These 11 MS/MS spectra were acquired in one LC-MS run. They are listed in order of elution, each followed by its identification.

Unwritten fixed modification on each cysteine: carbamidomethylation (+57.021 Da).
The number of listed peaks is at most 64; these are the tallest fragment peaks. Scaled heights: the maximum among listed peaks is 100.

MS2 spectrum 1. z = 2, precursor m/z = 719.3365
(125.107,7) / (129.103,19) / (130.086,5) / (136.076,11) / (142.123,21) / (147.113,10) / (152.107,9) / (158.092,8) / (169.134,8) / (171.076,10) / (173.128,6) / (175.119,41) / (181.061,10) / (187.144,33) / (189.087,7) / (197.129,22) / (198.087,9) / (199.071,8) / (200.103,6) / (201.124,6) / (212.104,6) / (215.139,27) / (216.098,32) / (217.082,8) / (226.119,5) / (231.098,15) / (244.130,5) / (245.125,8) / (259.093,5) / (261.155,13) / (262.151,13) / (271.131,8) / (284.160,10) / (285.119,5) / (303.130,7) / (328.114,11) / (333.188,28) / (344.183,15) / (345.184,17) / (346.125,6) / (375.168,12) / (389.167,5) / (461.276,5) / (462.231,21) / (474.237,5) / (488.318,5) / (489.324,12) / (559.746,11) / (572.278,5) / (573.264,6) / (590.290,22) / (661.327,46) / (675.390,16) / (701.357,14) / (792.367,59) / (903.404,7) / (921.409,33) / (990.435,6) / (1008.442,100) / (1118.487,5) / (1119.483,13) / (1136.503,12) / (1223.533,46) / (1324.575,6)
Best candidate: LTSQSEMAQEASR
Chance of being right: 99%
Calculated mass: 1436.6566 Da | Precursor mass error: +1.3 ppm | Organism: Treponema denticola
Explained peaks: y1-NH3 158.092 | internal-TS-H2O 171.076 | y1 175.119 | a2 187.144 | internal-TS 189.087 | b2-H2O 197.129 | internal-SQ-H2O 198.087 | internal-SE-H2O 199.071 | internal-AQ 200.103 | b2 215.139 | internal-SQ 216.098 | internal-SE 217.082 | y2-NH3 245.125 | y2 262.151 | b3-H2O 284.160 | internal-SQS-H2O 285.119 | internal-SQS 303.130 | y3 333.188 | y4 462.231 | y10-H2O²⁺ 559.746 | y5-H2O 572.278 | y5-NH3 573.264 | y5 590.290 | y6 661.327 | y7 792.367 | y8-H2O 903.404 | y8 921.409 | y9-H2O 990.435 | y9 1008.442 | y10-H2O 1118.487 | y10-NH3 1119.483 | y10 1136.503 | y11 1223.533 | y12 1324.575

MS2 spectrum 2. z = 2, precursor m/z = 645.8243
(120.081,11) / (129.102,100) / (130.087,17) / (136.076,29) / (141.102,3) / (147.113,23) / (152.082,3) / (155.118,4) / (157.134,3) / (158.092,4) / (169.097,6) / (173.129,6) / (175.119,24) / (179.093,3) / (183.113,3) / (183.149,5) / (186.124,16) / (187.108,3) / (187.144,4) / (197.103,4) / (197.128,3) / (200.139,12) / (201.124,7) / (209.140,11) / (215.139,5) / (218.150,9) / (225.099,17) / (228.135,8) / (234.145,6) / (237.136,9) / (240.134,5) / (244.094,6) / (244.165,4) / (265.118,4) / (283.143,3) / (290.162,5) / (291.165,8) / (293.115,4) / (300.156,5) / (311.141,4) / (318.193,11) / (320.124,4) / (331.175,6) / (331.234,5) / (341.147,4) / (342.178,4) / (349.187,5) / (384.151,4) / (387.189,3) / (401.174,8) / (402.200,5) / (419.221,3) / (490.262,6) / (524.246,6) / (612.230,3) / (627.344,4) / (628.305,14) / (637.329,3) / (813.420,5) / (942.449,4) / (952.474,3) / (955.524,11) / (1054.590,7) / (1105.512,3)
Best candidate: GKYEGDFYLAK
Chance of being right: 99%
Calculated mass: 1289.6292 Da | Precursor mass error: +3.8 ppm | Organism: Treponema denticola
Explained peaks: immonium F 120.081 | y1-H2O 129.102 | y1-NH3 130.087 | immonium Y 136.076 | y1 147.113 | b2-NH3 169.097 | b2 186.124 | y2-H2O 200.139 | y2-NH3 201.124 | y2 218.150 | internal-GDF 320.124 | b3-H2O 331.175 | y3 331.234 | b3 349.187 | y7 813.420 | y8 942.449 | y9 1105.512

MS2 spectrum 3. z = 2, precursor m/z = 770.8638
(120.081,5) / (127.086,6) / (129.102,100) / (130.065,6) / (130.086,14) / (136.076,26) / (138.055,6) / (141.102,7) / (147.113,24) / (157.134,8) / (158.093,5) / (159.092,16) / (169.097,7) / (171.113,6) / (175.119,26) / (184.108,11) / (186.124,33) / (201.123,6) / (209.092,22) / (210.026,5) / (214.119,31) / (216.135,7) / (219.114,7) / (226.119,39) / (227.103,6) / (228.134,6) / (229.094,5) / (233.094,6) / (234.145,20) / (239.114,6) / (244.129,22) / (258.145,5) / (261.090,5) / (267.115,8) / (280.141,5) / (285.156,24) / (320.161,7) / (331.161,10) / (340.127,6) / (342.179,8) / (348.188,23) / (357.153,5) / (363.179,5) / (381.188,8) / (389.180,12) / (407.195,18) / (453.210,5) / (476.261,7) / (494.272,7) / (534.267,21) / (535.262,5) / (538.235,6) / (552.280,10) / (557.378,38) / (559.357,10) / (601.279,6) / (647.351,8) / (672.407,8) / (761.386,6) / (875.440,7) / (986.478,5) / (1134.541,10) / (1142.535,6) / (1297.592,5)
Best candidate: DKYMQNNLWNSK
Chance of being right: 99%
Calculated mass: 1539.7140 Da | Precursor mass error: -0.6 ppm | Organism: Treponema denticola
Explained peaks: y1-H2O 129.102 | y1-NH3 130.086 | immonium Y 136.076 | y1 147.113 | immonium W 159.092 | a2 216.135 | b2-H2O 226.119 | b2-NH3 227.103 | y2 234.145 | b2 244.129 | y3-NH3 331.161 | internal-NNL 342.179 | y3 348.188 | internal-QNN 357.153 | b3-H2O 389.180 | b3 407.195 | y4 534.267 | b4 538.235 | y5 647.351 | y6 761.386 | y7 875.440 | y8-NH3 986.478 | y9 1134.541 | y10 1297.592

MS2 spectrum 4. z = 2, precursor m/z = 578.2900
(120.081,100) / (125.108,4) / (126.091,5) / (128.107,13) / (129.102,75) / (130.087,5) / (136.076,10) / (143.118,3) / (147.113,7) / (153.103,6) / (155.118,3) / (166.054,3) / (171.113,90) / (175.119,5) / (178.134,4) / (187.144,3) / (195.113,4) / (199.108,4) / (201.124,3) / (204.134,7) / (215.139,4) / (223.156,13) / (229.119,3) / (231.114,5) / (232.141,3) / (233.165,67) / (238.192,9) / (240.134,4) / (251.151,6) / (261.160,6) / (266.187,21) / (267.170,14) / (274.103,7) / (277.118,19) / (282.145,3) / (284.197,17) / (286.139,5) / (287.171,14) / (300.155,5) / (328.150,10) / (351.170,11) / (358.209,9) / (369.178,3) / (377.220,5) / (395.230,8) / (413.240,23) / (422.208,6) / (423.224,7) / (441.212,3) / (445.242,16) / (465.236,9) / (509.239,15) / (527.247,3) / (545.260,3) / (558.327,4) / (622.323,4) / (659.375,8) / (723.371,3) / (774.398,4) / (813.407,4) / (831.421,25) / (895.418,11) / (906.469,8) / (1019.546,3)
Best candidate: FIGDTLSAM[Oxidation]GK
Chance of being right: 99%
Calculated mass: 1154.5642 Da | Precursor mass error: +1.1 ppm | Organism: Treponema denticola
Explained peaks: immonium F 120.081 | y1-H2O 129.102 | y1-NH3 130.087 | y1 147.113 | y2 204.134 | a2 233.165 | b2 261.160 | internal-GDT 274.103 | internal-IGD 286.139 | y3-CH4SO 287.171 | y3 351.170 | y4-CH4SO 358.209 | y4 422.208 | y5-CH4SO 445.242 | y5 509.239 | y6-CH4SO 558.327 | y6 622.323 | y7-CH4SO 659.375 | y7 723.371 | y8-CH4SO 774.398 | y9-CH4SO 831.421 | y9 895.418

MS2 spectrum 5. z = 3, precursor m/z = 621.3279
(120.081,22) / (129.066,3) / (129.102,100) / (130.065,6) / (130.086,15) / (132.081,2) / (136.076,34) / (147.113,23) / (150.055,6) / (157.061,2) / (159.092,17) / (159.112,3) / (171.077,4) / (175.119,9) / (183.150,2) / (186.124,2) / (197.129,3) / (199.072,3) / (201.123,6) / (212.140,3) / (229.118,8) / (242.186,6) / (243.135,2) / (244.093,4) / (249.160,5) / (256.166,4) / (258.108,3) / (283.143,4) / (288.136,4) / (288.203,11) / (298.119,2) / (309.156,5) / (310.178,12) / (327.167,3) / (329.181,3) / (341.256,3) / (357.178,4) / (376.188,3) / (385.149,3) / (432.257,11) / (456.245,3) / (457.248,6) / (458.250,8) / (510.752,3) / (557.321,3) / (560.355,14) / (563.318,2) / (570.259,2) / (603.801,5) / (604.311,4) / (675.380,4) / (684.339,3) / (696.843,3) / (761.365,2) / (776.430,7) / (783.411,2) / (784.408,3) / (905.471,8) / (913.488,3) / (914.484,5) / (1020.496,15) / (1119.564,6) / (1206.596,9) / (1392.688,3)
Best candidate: IKVEWSVDETDKGSIR
Chance of being right: 99%
Calculated mass: 1860.9581 Da | Precursor mass error: +2.0 ppm | Organism: Treponema denticola
Explained peaks: immonium W 159.092 | y1 175.119 | b2 242.186 | y2 288.203 | b3 341.256 | y4 432.257 | y9²⁺ 510.752 | y5 560.355 | y11²⁺ 603.801 | y6 675.380 | y12²⁺ 696.843 | y13²⁺ 761.365 | y7 776.430 | y8 905.471 | y9 1020.496 | y10 1119.564 | y11 1206.596 | y12 1392.688

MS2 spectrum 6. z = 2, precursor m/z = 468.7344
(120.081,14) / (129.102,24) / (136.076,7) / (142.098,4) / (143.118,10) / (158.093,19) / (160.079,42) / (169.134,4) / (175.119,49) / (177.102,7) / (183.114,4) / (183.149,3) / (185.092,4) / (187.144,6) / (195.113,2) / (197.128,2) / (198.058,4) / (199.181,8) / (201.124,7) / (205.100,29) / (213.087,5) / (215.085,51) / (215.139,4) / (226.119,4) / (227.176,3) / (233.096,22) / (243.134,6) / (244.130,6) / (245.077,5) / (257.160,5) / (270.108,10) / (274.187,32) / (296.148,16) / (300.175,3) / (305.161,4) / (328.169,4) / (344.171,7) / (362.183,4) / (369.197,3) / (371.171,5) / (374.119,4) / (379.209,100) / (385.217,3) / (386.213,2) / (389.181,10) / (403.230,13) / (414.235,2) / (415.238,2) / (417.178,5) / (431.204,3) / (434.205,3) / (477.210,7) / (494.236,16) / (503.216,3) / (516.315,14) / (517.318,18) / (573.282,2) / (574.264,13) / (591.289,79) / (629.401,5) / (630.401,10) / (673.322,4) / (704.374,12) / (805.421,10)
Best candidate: MTIPDGFR
Chance of being right: 99%
Calculated mass: 935.4535 Da | Precursor mass error: +0.8 ppm | Organism: Treponema denticola
Explained peaks: immonium F 120.081 | y1-NH3 158.093 | y1 175.119 | internal-PD-CO 185.092 | internal-TI-CO 187.144 | internal-TI-H2O 197.128 | a2 205.100 | internal-PD 213.087 | b2-H2O 215.085 | internal-TI 215.139 | b2 233.096 | internal-PDG 270.108 | y5²⁺ 296.148 | y2-NH3 305.161 | b3-H2O 328.169 | y3-NH3 362.183 | y3 379.209 | internal-PDGF 417.178 | y4-NH3 477.210 | y4 494.236 | y5-H2O 573.282 | y5-NH3 574.264 | y5 591.289 | y6 704.374 | y7 805.421
Likely co-fragmented peptide: GIKDEEVLIEVR [z=3] - y2 274.187 | y3 403.230 | b4 414.235 | y4 516.315 | y5 629.401

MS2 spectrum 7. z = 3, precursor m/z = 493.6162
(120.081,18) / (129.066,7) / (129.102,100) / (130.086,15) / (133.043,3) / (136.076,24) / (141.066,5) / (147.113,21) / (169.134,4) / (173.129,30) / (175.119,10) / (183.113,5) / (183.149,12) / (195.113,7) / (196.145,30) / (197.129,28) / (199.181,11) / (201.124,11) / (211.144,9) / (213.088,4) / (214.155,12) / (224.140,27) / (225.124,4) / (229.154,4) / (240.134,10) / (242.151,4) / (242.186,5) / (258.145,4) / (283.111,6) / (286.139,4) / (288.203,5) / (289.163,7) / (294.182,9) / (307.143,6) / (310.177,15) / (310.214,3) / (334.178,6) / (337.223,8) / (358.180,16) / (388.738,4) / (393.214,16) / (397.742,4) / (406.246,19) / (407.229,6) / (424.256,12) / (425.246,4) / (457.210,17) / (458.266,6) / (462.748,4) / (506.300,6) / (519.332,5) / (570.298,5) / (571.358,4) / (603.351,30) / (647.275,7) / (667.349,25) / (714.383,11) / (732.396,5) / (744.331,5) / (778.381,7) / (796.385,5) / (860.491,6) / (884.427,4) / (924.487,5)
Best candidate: QLISIKEPIM[Oxidation]YK
Chance of being right: 99%
Calculated mass: 1477.8214 Da | Precursor mass error: +3.6 ppm | Organism: Treponema denticola
Explained peaks: y1-H2O 129.102 | y1-NH3 130.086 | immonium Y 136.076 | y1 147.113 | a2 214.155 | b2-H2O 224.140 | b2-NH3 225.124 | b2 242.151 | y2 310.177 | y5²⁺ 334.178 | b3-H2O 337.223 | internal-PIM[Oxidation] 358.180 | y3-CH4SO 393.214 | b7-H2O²⁺ 397.742 | b4-H2O 424.256 | y3 457.210 | y7²⁺ 462.748 | y4-CH4SO 506.300 | y4 570.298 | y5-CH4SO 603.351 | y5 667.349 | y6-CH4SO 732.396 | y6-H2O 778.381 | y6 796.385 | y7-CH4SO 860.491 | y7 924.487

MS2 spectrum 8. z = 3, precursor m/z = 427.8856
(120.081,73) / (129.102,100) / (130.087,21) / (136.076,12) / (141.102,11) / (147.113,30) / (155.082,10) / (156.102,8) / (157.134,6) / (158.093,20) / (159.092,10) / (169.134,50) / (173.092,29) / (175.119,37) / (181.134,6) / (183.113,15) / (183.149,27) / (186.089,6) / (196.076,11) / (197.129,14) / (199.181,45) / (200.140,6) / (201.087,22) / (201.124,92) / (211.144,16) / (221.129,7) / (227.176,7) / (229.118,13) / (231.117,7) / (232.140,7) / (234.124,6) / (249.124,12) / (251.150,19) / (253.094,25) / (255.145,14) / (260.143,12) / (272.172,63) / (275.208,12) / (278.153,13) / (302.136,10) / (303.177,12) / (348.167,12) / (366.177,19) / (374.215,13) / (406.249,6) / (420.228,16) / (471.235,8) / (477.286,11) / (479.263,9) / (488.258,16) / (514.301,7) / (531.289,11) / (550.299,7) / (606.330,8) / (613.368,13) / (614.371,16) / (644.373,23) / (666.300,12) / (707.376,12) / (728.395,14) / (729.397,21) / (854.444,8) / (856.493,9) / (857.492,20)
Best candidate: LHWDNPVAAMK
Chance of being right: 90%
Calculated mass: 1280.6336 Da | Precursor mass error: +1.1 ppm | Organism: Treponema denticola
Explained peaks: y1-H2O 129.102 | y1-NH3 130.087 | y1 147.113 | immonium W 159.092 | b2 251.150 | y2-H2O 260.143 | y2 278.153 | y4 420.228 | b5 666.300

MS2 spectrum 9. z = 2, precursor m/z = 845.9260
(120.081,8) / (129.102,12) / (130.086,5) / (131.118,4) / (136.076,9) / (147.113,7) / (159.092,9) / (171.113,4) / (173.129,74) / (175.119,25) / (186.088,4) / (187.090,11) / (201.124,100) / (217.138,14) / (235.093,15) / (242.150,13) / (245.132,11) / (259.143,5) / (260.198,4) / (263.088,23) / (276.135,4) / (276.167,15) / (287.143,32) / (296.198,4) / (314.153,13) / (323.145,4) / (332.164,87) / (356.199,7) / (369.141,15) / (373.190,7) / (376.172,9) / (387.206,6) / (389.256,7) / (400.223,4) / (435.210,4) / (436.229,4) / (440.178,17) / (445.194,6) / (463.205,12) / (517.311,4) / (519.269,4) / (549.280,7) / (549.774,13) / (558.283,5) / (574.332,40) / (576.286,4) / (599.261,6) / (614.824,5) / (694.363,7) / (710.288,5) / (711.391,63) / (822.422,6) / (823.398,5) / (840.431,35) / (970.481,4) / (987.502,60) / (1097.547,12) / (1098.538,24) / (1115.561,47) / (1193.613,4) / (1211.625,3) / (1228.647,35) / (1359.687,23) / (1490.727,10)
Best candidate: SLMMLQFEHGQITR
Chance of being right: 99%
Calculated mass: 1689.8331 Da | Precursor mass error: +2.6 ppm | Organism: Treponema denticola
Explained peaks: immonium F 120.081 | a2 173.129 | y1 175.119 | internal-GQ 186.088 | b2 201.124 | internal-LM-CO 217.138 | internal-MM-CO 235.093 | internal-LQ 242.150 | internal-LM 245.132 | y2-NH3 259.143 | internal-MM 263.088 | internal-QF 276.135 | y2 276.167 | b3-H2O 314.153 | internal-HGQ 323.145 | b3 332.164 | internal-MLQ 373.190 | internal-LMM 376.172 | y3 389.256 | a4 435.210 | internal-HGQI 436.229 | b4-H2O 445.194 | b4 463.205 | y4 517.311 | y9-H2O²⁺ 549.280 | y9-NH3²⁺ 549.774 | y9²⁺ 558.283 | y5 574.332 | b5 576.286 | y10²⁺ 614.824 | y6-NH3 694.363 | y6 711.391 | y7-H2O 822.422 | y7 840.431 | y8-NH3 970.481 | y8 987.502 | y9-H2O 1097.547 | y9-NH3 1098.538 | y9 1115.561 | y10-NH3 1211.625 | y10 1228.647 | y11 1359.687 | y12 1490.727

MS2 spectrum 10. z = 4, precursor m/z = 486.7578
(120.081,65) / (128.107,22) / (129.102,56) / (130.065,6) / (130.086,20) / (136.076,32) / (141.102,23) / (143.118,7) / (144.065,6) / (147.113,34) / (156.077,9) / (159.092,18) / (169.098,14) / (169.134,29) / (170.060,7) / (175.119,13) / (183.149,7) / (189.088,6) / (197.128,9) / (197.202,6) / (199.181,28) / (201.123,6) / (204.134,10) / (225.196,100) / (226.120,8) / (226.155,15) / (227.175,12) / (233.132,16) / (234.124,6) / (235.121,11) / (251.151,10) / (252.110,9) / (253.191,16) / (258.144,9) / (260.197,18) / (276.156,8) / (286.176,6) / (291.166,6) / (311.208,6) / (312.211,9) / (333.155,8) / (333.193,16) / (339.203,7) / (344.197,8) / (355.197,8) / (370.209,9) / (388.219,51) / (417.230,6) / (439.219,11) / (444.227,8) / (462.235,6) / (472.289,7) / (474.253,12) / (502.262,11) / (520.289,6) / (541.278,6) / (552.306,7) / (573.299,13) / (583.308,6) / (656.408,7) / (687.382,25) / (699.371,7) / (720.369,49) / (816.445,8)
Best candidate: M[Oxidation]IDTGILHNFVPKEWK
Chance of being right: 90%
Calculated mass: 1942.9975 Da | Precursor mass error: +2.4 ppm | Organism: Treponema denticola
Explained peaks: immonium F 120.081 | y1-H2O 129.102 | y1-NH3 130.086 | y1 147.113 | immonium W 159.092 | b2-CH4SO 197.128 | a2 233.132 | y2 333.193 | y5²⁺ 344.197 | internal-PKE 355.197 | y3-H2O 444.227 | y3 462.235 | internal-PKEW 541.278 | y4-NH3 573.299 | b6-CH4SO 583.308 | y5 687.382

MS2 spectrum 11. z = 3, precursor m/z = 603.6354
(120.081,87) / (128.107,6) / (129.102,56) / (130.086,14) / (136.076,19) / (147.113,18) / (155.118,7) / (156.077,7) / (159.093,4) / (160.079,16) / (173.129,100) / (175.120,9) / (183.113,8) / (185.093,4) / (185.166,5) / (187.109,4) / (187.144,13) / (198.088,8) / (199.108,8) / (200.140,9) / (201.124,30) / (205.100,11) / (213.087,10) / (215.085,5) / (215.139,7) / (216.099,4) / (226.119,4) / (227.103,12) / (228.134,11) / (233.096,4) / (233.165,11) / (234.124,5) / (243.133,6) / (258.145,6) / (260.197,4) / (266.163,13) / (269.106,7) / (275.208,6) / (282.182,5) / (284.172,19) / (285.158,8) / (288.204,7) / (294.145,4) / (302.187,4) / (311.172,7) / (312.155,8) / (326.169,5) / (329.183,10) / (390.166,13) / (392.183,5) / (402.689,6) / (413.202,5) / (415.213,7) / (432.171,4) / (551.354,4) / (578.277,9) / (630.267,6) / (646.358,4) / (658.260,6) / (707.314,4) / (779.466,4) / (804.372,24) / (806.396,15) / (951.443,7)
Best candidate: SLQSLETVFPEYMHK
Chance of being right: 99%
Calculated mass: 1807.8815 Da | Precursor mass error: +1.6 ppm | Organism: Treponema denticola
Explained peaks: immonium F 120.081 | y1-H2O 129.102 | y1-NH3 130.086 | immonium Y 136.076 | y1 147.113 | a2 173.129 | b2-H2O 183.113 | internal-QS-H2O 198.088 | internal-PE-CO 199.108 | b2 201.124 | internal-LE-CO 215.139 | internal-QS 216.099 | internal-PE 227.103 | internal-LE 243.133 | y2-H2O 266.163 | internal-MH 269.106 | y2 284.172 | b3-H2O 311.172 | b3-NH3 312.155 | b3 329.183 | internal-PEY 390.166 | y6²⁺ 402.689 | y3 415.213 | internal-YMH 432.171 | y4 578.277 | y5 707.314 | y6 804.372 | y7 951.443

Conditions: Species sampled: Treponema denticola ATCC 35405. Conditions of this sample: strain: ATCC 35405. Protein digestion was performed with trypsin. Spectra were recorded on Q Exactive using HCD fragmentation.